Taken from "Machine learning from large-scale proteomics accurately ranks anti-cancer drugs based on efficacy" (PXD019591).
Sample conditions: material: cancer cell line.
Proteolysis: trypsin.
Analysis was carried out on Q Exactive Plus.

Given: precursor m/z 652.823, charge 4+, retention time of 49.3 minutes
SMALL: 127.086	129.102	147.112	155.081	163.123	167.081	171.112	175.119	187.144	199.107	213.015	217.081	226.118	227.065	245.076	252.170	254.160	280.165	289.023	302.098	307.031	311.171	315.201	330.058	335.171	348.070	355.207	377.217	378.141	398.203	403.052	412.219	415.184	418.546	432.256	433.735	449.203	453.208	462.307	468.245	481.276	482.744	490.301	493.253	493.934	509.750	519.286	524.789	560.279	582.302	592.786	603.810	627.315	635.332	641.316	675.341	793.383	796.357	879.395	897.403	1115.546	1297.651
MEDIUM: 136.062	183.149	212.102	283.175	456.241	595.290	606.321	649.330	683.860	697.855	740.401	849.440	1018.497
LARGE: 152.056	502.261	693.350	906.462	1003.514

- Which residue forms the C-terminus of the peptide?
  It is arginine (R).

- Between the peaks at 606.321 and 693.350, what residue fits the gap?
  It works out to 87.029, which fits serine (S) (residue mass 87.032).

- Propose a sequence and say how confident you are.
  #1 LPTTDGAHPQPIS[+79.9663]PIPGGVSSSGLSR: 0.99

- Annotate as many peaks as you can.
  m/z 127.086: PG-CO internal
m/z 155.081: PG internal
m/z 171.112: GL internal
m/z 175.119: y1
m/z 183.149: a2
m/z 199.107: PT internal
m/z 212.102: PGG internal
m/z 217.081: TD internal
m/z 226.118: PQ internal
m/z 311.171: PGGV internal
m/z 378.141: PIS[+79.9663] internal
m/z 398.203: PGGVS internal
m/z 415.184: PTTD internal
m/z 432.256: y4
m/z 493.253: y11-H2O++
m/z 502.261: y11++
m/z 509.750: b10++
m/z 519.286: y5
m/z 606.321: y6
m/z 649.330: b13-H3PO4++
m/z 675.341: y20+++
m/z 693.350: y7
m/z 697.855: b14-H3PO4++
m/z 793.383: b8
m/z 849.440: y9
m/z 906.462: y10
m/z 1003.514: y11
m/z 1018.497: b10
m/z 1115.546: b11
m/z 1297.651: b13-H3PO4

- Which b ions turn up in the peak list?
  b8, b10 and b11.